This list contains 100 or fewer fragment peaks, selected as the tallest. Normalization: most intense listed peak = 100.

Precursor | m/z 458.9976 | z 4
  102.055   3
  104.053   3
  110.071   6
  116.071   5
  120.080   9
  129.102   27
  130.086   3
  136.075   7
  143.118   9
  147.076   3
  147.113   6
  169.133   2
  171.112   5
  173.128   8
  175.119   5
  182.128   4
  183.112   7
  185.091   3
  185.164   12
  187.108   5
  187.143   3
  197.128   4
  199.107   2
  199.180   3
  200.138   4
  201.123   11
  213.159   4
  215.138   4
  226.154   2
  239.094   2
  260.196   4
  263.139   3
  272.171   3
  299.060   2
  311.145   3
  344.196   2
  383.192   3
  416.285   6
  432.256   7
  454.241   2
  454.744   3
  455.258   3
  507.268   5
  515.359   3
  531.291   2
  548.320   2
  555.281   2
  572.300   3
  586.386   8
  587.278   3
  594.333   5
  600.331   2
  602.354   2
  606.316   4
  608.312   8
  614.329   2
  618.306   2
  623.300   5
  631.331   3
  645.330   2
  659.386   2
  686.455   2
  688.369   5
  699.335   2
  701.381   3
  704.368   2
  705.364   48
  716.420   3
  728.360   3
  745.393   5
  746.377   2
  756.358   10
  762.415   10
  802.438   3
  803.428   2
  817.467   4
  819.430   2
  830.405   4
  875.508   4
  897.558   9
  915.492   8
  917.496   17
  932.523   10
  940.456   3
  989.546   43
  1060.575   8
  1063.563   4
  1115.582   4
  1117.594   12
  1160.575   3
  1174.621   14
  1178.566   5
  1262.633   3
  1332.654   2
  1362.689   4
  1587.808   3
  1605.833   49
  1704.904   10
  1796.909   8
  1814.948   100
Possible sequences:
#1 QVSRTSGGAGGLGSLRSSR (very strong, 99%)
PTMs: none
Theoretical neutral mass: 1831.9613 Da
From protein: Desmin (Des, P31001)
Species: Mus musculus
Fragment assignments: 175.119 y1, 762.415 y7, 875.508 y8, 932.523 y9, 989.546 y10, 1060.575 y11, 1117.594 y12, 1174.621 y13, 631.331 y14²⁺, 1362.689 y15, 1605.833 y17, 803.428 y17²⁺, 1704.904 y18, 608.312 b14²⁺, 688.369 y6-NH3, 344.196 y6-H2O²⁺, 745.393 y7-NH3, 915.492 y9-NH3, 1587.808 y17-H2O, 454.241 b4-NH3, 555.281 b5-NH3, 699.335 b7-NH3, 756.358 b8-NH3, 940.456 b11-H2O, 200.138 a2, 454.744 p-NH3⁴⁺

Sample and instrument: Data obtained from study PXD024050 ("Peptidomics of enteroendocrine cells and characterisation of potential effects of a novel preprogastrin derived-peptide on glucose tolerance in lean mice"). The sample derives from Mus musculus. Digestion: none; peptides measured without protease treatment. The data come from Q Exactive.